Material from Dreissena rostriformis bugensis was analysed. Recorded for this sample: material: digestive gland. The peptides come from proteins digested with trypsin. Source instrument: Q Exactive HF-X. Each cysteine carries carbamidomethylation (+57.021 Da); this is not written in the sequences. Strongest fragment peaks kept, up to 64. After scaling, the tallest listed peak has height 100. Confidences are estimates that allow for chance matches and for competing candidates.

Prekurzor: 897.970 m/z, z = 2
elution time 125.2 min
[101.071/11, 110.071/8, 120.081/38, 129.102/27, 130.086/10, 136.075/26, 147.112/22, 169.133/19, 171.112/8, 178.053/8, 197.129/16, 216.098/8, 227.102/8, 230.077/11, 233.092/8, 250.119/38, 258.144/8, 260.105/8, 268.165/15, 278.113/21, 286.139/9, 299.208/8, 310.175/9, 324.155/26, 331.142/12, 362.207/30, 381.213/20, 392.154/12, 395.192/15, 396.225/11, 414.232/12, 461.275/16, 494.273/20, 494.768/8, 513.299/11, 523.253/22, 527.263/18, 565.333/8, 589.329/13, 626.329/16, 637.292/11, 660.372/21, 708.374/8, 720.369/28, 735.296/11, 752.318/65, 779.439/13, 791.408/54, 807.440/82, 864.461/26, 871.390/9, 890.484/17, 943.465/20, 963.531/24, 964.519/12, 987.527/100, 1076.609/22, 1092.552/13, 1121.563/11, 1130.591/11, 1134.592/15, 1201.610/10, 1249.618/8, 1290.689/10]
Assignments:
y1: 147.112
y2: 310.175
y3: 381.213
y5: 565.333
y8: 864.461
y9: 963.531
y10: 1076.609
b2: 278.113
b4: 392.154
y1-H2O: 129.102
y1-NH3: 130.086
b2-H2O: 260.105
a2: 250.119
int. GLD: 286.139
Y immonium: 136.075
Proposed sequence: NYGGLDVLVNNAAIAYK (99%)
Monoisotopic mass: 1793.9312 Da | Intensity explained: 23% | Bond coverage: 9 of 16 | Residues the ladder does not order: N1-Y2, L5-V7, N10-A12, A13-I14